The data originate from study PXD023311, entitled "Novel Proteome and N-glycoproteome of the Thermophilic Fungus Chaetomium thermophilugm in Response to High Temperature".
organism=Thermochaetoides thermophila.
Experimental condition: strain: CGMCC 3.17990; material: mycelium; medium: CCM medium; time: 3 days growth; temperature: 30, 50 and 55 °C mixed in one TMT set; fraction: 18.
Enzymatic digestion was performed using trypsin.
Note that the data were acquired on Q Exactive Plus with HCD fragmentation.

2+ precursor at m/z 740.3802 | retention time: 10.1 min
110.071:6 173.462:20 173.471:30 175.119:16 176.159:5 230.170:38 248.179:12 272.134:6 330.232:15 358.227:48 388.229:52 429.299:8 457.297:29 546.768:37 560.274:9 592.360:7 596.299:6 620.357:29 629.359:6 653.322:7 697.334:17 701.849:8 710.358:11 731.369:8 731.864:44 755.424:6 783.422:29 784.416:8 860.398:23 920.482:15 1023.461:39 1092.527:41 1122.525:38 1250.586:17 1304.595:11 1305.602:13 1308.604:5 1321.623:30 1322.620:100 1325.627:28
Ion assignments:
* 110.071 = imm. H
* 175.119 = y1
* 230.170 = whole tag
* 272.134 = y2-NH3
* 330.232 = a1
* 358.227 = b1
* 388.229 = y3
* 429.299 = a2
* 457.297 = b2
* 546.768 = b7++
* 560.274 = y5
* 592.360 = a3
* 596.299 = b8++
* 620.357 = b3
* 653.322 = b9++
* 697.334 = y6
* 731.369 = precursor-H2O++
* 731.864 = precursor-NH3++
* 755.424 = a4
* 783.422 = b4
* 860.398 = y7
* 920.482 = b5
* 1023.461 = y8
* 1092.527 = b7
* 1122.525 = y9
First choice: [TMT6plex]-QVYYHGDVNR 99%
Mods: a TMT 6/10/11-plex tag on the N-terminus
Molecular formula: C63[13C]4H99N18[15N]O19
Error: -0.7 ppm
Bond coverage: 8 of 9
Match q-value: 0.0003
Taxon: Chaetomium thermophilum
Observed mass: 1478.746 Da